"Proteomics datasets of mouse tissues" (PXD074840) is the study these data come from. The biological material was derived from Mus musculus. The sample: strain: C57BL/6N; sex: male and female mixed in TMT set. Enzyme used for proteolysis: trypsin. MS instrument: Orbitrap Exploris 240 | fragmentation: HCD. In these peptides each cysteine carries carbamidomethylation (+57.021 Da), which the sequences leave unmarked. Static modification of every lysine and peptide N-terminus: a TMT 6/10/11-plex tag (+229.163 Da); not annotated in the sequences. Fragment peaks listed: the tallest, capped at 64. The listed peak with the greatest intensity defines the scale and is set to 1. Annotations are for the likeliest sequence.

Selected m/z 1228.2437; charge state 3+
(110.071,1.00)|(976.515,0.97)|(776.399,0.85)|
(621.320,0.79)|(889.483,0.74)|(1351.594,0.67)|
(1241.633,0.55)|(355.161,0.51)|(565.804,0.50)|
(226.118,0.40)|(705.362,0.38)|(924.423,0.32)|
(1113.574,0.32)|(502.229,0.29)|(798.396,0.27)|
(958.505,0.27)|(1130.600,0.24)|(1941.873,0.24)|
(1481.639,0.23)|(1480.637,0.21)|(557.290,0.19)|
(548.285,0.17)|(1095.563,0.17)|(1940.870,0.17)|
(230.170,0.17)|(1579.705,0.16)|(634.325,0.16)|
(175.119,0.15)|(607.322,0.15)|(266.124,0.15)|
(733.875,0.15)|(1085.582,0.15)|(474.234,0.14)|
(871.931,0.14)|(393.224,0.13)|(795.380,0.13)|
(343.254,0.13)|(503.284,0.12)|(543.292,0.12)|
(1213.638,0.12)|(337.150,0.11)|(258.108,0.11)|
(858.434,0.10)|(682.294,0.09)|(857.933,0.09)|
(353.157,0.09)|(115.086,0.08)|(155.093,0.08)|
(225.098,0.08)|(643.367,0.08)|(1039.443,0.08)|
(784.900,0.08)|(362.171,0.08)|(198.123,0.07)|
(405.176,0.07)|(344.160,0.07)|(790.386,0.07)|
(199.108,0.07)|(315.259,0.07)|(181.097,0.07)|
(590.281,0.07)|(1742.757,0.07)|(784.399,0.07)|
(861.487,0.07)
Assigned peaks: y1 +R at 175.119, y3 +AF at 393.224, y5 +CE at 682.294, y6 +I at 795.380, y7 +E at 924.423, y8 +D at 1039.443, y11 +PTN at 1351.594, y12 +E at 1480.637, y13 +V at 1579.705, y14 +Y at 1742.757, y16 +PT at 1940.870, b1 +L at 343.254, b2 +C at 503.284, b3 +M at 634.325, b4 +A at 705.362, b5 +A at 776.399, b6 +L at 889.483, b7 +S at 976.515, b8 +H at 1113.574, b8++ at 557.290, b9 +Q at 1241.633, b9++ at 621.320, b11++ +PQ at 733.875, b12++ +E at 798.396, b13++ +F at 871.931, b7-H2O at 958.505, b8-H2O at 1095.563, b8-H2O++ at 548.285, a1 at 315.259, a6 at 861.487, a8 at 1085.582, a9 at 1213.638, int(PT-H2O) at 181.097, int(QP-CO) at 198.123, int(PT) at 199.108, int(SH) at 225.098, int(QP) at 226.118, int(QE) at 258.108, int(HQ) at 266.124, int(PQE-H2O) at 337.150, int(PTY-H2O) at 344.160, int(SHQ) at 353.157, int(PQE) at 355.161, int(PTY) at 362.171, int(QEF) at 405.176, int(PQEF) at 502.229, int(PTYVE) at 590.281, immonium H at 110.071, cleaved tag at 230.170, y12 M+1 at 1481.639, y16 M+1 at 1941.873
Sequence: LCMAALSHQPQEFPTYVEPTNDEICEAFR [firm, 99%]
PTMs: only the fixed ones
Mass error: -0.3 ppm
Explained intensity: 88%
Bond coverage: 22 of 28
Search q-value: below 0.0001
Protein's organism: Mus musculus
Neutral mass: 3681.709 Da
Order taken from the database: P10-Q11, P14-T15, P19-N21, C25-E26, A27-F28